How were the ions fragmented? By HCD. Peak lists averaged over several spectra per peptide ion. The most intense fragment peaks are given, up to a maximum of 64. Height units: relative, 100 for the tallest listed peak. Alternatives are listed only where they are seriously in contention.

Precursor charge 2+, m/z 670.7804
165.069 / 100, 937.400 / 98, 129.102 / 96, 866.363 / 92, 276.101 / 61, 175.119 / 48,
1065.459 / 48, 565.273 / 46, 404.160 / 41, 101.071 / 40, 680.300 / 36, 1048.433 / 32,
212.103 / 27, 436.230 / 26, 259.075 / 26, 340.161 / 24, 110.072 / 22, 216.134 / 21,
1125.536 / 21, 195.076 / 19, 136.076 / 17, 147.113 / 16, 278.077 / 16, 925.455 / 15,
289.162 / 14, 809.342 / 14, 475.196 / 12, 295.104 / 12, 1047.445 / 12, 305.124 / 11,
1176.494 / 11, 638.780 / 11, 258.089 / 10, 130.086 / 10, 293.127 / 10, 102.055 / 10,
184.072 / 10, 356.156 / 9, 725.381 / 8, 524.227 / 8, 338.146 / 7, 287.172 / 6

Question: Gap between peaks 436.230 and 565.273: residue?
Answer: The gap comes to 129.043. The residue that fits is glutamate (E), residue mass 129.043.

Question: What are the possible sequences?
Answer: M(ox)QQAGEDEFNR [99%]

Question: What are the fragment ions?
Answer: y1 = 175.119, y2 = 289.162, y3 = 436.230, y4 = 565.273, y5 = 680.300, y6 = 809.342, y7 = 866.363, y8 = 937.400, y9 = 1065.459, b2 = 276.101, b3 = 404.160, b4 = 475.196, y9-H2O = 1047.445, y9-NH3 = 1048.433, y9-H2O++ = 524.227, y10-NH3 = 1176.494, b2-CH4SO = 212.103, b2-H2O = 258.089, b2-NH3 = 259.075, b3-CH4SO = 340.161, precursor-CH4SO++ = 638.780, Imm-Q = 101.071, Imm-E = 102.055

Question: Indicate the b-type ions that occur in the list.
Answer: b2, b3 and b4.

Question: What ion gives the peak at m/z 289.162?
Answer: The peak at m/z 289.162 is y2: the last 2 residues (NR), charge 1+.

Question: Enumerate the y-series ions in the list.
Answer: y1, y2, y3, y4, y5, y6, y7, y8 and y9.